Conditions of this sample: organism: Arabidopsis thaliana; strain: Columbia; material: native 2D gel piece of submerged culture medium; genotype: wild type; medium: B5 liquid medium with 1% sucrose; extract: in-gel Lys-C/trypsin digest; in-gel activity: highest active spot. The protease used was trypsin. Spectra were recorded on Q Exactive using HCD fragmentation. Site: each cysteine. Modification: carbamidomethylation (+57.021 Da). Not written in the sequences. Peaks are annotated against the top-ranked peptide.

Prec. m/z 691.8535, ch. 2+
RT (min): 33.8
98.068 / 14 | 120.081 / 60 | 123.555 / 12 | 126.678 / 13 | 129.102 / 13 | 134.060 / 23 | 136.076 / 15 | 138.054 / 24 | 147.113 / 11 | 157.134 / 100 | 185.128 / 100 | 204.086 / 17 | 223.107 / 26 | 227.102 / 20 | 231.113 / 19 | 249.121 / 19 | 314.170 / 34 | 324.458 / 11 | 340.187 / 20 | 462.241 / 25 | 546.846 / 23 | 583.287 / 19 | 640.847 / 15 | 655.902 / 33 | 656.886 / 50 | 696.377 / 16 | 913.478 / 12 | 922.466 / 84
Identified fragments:
m/z 147.11: y1 +K
m/z 583.29: y5
m/z 696.38: y6 +L
m/z 922.47: y8 +PE
m/z 185.13: b2 +AL
m/z 314.17: b3 +E
m/z 129.10: y1-18
m/z 157.13: a2
m/z 227.10: internal PE
m/z 340.19: internal PEL
m/z 120.08: Imm-F
Proposed peptides:
#1 ALEFPELFMSAK (99%)
PTMs: none
Chemical formula: C65H99N13O18S
Theoretical neutral mass: 1381.6952 Da
Precursor mass error: -2.0 ppm
Intensity explained: 58%
Observed mass: 1381.692 Da
Residues the ladder does not order: A1-L2, P5-E6, F8-A11